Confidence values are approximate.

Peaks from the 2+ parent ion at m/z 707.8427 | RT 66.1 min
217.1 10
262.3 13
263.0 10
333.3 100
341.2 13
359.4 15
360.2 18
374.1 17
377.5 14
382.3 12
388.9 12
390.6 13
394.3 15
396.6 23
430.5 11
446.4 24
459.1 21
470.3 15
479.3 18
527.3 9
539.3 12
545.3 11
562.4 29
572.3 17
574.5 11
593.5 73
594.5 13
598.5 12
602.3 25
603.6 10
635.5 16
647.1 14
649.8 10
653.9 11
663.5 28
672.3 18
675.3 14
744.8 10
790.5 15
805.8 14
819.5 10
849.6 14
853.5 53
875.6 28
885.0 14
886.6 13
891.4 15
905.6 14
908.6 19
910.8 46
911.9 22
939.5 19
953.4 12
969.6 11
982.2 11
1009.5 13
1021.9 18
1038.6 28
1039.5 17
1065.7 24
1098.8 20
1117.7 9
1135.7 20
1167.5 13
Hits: {"M(ox)DNQGFLFITGR": 0.99}
Elemental formula: C62H95N17O19S; Precursor error: -0.2 ppm; Cleavages seen: 7 of 11; Observed mass: 1413.671 Da
Fragment assignments:
217.1 10 ?
262.3 13 ?
263.0 10 b2
333.3 100 y3
341.2 13 ?
359.4 15 ?
360.2 18 b3-NH3
374.1 17 ?
377.5 14 ?
382.3 12 ?
388.9 12 ?
390.6 13 ?
394.3 15 ?
396.6 23 ?
430.5 11 ?
446.4 24 y4
459.1 21 ?
470.3 15 ?
479.3 18 ?
527.3 9 ?
539.3 12 ?
545.3 11 b5-NH3
562.4 29 b5
572.3 17 ?
574.5 11 ?
593.5 73 y5
594.5 13 y5 M+1
598.5 12 ?
602.3 25 ?
603.6 10 ?
635.5 16 ?
647.1 14 ?
649.8 10 ?
653.9 11 ?
663.5 28 ?
672.3 18 ?
675.3 14 ?
744.8 10 ?
790.5 15 ?
805.8 14 ?
819.5 10 ?
849.6 14 ?
853.5 53 y7
875.6 28 ?
885.0 14 ?
886.6 13 ?
891.4 15 ?
905.6 14 ?
908.6 19 ?
910.8 46 y8
911.9 22 y8 M+1
939.5 19 ?
953.4 12 ?
969.6 11 b8
982.2 11 ?
1009.5 13 ?
1021.9 18 ?
1038.6 28 y9
1039.5 17 y9 M+1
1065.7 24 b9-NH3
1098.8 20 ?
1117.7 9 ?
1135.7 20 y10-NH3
1167.5 13 ?

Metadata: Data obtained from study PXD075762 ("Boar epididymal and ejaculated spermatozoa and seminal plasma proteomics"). The sample is from Sus scrofa domesticus. Sample conditions: strain: Pietrain; material: epididymal spermatozoa; health: mature fertile; fraction: gel band 17; extract: SDS extraction, SDS-PAGE in-gel tryptic digest. Digested with trypsin. How were the spectra acquired? On LTQ Orbitrap Velos, using CID. MS2 resolution: low (0.5 m/z tolerance).